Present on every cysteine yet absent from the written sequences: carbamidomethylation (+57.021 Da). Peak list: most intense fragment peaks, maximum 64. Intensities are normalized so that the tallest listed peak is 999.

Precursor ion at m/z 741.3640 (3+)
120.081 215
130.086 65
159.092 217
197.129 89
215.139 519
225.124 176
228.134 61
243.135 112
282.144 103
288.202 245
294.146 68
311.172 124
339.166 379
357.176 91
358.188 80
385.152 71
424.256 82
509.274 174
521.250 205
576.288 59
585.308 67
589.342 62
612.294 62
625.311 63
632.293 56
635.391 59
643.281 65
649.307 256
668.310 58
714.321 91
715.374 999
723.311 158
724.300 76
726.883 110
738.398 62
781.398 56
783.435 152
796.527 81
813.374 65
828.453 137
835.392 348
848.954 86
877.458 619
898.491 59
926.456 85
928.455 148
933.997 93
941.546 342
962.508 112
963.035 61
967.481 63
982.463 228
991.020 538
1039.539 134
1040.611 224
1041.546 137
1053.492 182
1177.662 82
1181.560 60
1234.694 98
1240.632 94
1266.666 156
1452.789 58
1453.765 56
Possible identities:
  TTEAQHLFLQAFWQTMNR [0.99]
Molecular formula: C100H148N28O28S
Calculated mass: 2221.0739 Da
Cleavages seen: 10 of 17
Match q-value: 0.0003
From protein: Ribosomal RNA processing protein 1 homolog A (RRP1, P56182)
Residues: 88-105
Protein's organism: Homo sapiens
Measured neutral mass: 2221.070 Da
Peak identities: 521.250 is y4, 649.307 is y5, 835.392 is y6, 982.463 is y7, 1053.492 is y8, 1181.560 is y9, 668.310 is b6, 781.398 is b7, 928.455 is b8, 1041.546 is b9, 585.308 is b10++, 1240.632 is b11, 967.481 is b16++, 632.293 is y5-NH3, 576.288 is b10-H2O++, 120.081 is F immonium, 159.092 is W immonium

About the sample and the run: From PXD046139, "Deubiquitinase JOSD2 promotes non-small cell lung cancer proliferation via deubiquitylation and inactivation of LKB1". The sample was sourced from Homo sapiens. Experimental condition: material: cell lysate affinity pull-down. The digesting enzyme was trypsin. Recorded with HCD fragmentation (instrument: Q Exactive Plus).